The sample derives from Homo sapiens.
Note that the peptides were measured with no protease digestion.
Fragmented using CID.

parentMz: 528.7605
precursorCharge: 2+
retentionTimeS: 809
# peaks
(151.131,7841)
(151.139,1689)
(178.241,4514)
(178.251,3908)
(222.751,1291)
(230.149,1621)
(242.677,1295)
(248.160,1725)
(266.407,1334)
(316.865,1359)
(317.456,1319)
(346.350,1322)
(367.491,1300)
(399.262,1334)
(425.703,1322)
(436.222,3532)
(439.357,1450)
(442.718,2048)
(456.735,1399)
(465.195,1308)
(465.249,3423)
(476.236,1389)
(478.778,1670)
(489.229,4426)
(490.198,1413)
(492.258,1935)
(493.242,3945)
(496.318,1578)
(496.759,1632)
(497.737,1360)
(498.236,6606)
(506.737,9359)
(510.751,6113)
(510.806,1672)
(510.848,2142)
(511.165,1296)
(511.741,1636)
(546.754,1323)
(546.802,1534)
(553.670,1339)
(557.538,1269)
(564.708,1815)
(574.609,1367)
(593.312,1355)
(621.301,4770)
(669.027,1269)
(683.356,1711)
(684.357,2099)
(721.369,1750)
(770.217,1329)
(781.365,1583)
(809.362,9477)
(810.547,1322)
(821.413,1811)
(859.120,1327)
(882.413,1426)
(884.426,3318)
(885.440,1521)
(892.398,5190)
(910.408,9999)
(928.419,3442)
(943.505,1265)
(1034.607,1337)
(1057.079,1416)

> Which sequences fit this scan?
- ATYREGMTK 99%

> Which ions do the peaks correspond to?
y2-H2O = 230.15; y2 = 248.16; y4 = 436.22; y7²⁺ = 442.72; b4 = 492.26; y8²⁺ = 493.24; b5 = 621.30; y6 = 721.37; a7 = 781.37; b7 = 809.36; a8 = 882.41; y7 = 884.43; b8-H2O = 892.40; b8 = 910.41